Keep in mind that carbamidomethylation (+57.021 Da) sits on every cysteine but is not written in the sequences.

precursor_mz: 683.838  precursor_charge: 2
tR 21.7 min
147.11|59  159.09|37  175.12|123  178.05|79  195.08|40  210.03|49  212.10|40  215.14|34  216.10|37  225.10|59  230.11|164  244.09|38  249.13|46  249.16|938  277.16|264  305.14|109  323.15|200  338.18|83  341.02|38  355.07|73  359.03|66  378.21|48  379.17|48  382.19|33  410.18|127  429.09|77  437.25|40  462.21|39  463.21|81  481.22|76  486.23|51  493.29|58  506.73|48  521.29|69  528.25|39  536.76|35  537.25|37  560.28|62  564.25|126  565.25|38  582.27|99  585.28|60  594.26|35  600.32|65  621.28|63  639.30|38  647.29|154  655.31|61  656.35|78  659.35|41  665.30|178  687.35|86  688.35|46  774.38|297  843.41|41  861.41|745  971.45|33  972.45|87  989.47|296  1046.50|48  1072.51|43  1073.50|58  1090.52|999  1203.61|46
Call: YITQSSSYVYR
Certainty: almost certain
Mods: none
Monoisotopic mass: 1365.6565 Da
Measured neutral mass: 1365.661 Da
Annotation: 175.12 y1, 338.18 y2, 437.25 y3, 600.32 y4, 687.35 y5, 774.38 y6, 861.41 y7, 989.47 y8, 1090.52 y9, 1203.61 y10, 277.16 b2, 378.21 b3, 843.41 y7-H2O, 972.45 y8-NH3, 1072.51 y9-H2O, 1073.50 y9-NH3, 536.76 y9-H2O^2+, 537.25 y9-NH3^2+, 249.16 a2, 212.10 int TQ-H2O, 215.14 int IT, 216.10 int QS, 230.11 int TQ

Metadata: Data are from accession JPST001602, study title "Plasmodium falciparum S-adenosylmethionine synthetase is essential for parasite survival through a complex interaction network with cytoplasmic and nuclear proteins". Sample conditions: organism: Plasmodium falciparum; strain: NF54; extract: streptavidin pull-down of biotinylated proteins; method: nanoLC-MS/MS Orbitrap Exploris 480 DDA positive mode. Protease: trypsin. Fragmented using HCD.